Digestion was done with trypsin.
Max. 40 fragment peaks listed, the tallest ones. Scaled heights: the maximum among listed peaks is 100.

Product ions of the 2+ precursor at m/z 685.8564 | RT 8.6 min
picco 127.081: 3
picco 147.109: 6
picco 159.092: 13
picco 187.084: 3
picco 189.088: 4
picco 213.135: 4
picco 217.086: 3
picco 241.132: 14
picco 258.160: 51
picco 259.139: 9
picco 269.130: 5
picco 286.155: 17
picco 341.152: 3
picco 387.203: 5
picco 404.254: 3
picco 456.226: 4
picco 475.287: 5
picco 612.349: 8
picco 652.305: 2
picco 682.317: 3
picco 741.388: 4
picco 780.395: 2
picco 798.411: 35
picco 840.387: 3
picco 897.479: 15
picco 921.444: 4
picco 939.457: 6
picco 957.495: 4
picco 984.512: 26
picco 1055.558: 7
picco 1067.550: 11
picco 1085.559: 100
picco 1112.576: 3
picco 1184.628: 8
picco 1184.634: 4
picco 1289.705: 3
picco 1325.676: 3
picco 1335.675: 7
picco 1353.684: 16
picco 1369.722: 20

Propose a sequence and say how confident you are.
WVTSVGEHAGTVK
Match confidence: confident, 99%
Other candidates: none

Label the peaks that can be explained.
m/z 404.254: y4
m/z 475.287: y5
m/z 612.349: y6
m/z 741.388: y7
m/z 798.411: y8
m/z 897.479: y9
m/z 984.512: y10
m/z 1085.559: y11
m/z 1184.628: y12
m/z 286.155: b2
m/z 387.203: b3
m/z 780.395: y8-H2O
m/z 1067.550: y11-H2O
m/z 456.226: b4-H2O
m/z 258.160: a2
m/z 189.088: internal TS
m/z 159.092: immonium W

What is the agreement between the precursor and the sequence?
Theory gives m/z 685.8568; the error is then -0.6 ppm.

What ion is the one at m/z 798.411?
m/z 798.411, ion y8, the last 8 residues (GEHAGTVK), charge 1+.